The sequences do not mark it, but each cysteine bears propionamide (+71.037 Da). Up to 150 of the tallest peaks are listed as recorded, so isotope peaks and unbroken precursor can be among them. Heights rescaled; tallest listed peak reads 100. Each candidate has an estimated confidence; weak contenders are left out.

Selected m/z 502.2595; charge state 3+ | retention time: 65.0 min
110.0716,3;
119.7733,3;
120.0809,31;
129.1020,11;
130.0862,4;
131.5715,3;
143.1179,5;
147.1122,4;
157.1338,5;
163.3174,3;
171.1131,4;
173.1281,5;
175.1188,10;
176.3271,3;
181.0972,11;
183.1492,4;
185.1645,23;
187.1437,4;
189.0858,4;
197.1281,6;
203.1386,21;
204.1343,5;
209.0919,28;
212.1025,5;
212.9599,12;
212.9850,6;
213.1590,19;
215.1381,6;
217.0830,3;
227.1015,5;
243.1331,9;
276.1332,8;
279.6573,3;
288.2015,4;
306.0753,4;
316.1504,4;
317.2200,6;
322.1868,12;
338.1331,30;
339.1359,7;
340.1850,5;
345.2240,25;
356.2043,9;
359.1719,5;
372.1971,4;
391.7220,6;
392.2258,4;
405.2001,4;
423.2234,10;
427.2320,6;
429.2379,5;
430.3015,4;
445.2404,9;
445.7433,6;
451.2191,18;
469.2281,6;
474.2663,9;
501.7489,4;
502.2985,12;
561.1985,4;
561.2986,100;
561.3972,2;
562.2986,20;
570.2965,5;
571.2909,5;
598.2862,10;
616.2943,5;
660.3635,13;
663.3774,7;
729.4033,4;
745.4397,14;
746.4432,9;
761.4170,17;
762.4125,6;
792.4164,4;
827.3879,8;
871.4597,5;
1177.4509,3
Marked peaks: 175.1188 = y1 +R, 288.2015 = y2 +L, 345.2240 = y3 +G, 474.2663 = y4 +E, 561.2986 = y5 +S, 660.3635 = y6 +V, 761.4170 = y7 +T, 445.2404 = y8(2+) +Q, 227.1015 = b2 +EP, 469.2281 = b4 +EL, 616.2943 = b5 +F, 871.4597 = y8-18, 209.0919 = b2-18, 338.1331 = b3-18, 451.2191 = b4-18, 598.2862 = b5-18, 827.3879 = b7-18, 143.1179 = int(GL-28), 171.1131 = int(GL), 189.0858 = int(SE-28), 215.1381 = int(EL-28), 217.0830 = int(SE), 243.1331 = int(EL), 276.1332 = int(FQ), 316.1504 = int(VSE), 340.1850 = int(PEL), 120.0809 = immonium F, 339.1359 = b3-18+i, 445.7433 = y8(2+)+i, 562.2986 = y5+i
Top hit: EPELFQTVSEGLR (confidence 99%)
Modified residues: none
Elemental formula: C66H105N17O23
Precursor mass error: -0.2 ppm
Intensity explained: 56%
From protein: EH domain-containing protein 1 (EHD1, Q5E9R3)
Taxon: Bos taurus
Order taken from the database: E1-P2, E3-L4

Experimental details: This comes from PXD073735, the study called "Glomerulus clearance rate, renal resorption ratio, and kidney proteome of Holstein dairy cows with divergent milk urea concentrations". The sample analysed here came from Bos taurus. Conditions of this sample: strain: German Holstein; material: kidney cortex and medulla; medium: total mixed ration, 15% crude protein. enzyme=trypsin. Spectra from Q Exactive HF.